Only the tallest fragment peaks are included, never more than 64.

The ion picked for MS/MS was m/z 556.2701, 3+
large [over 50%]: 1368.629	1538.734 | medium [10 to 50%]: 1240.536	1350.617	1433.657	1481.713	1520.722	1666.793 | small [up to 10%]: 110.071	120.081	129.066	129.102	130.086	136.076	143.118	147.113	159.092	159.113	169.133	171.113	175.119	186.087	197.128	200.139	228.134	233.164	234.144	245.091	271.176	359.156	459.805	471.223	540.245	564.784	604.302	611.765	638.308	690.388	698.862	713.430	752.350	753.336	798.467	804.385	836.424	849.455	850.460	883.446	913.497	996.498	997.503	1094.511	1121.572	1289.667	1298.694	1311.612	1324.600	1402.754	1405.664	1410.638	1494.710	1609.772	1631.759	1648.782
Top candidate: GAGIGGLGITVEGPSESK plus a calcium ion in place of two protons (+37.947 Da), site not determined
Posterior probability: 40%
Close rivals: nothing close
Neutral mass: 1665.788 Da
Fragment assignments:
ion	m/z
b2	129.07
y1-18	129.10
y1-17	130.09
int(GI-28)	143.12
y1	147.11
int(GI)	171.11
b3	186.09
int(GIG)	228.13
y2	234.14
y13	1311.61
y14-18	1350.62
y14	1368.63
a16	1405.66
b16	1433.66
y15	1481.71
y16-18	1520.72
y16	1538.73
y17	1609.77
p	1666.79

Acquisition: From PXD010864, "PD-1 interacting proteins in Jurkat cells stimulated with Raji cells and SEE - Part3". The sample under study is from Homo sapiens. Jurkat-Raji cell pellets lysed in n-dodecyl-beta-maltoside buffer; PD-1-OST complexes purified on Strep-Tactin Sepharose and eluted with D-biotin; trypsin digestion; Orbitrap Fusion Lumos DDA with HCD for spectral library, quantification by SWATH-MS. Sample details: strain: Jurkat T cells with Raji B cells; material: cell lysate; extract: Strep-Tactin affinity purification of PD-1 complexes. Peptides were generated by digestion with trypsin. Instrument for these spectra: Orbitrap Fusion Lumos. Where isotope peaks gave a fragment's charge, it was converted to its singly charged m/z.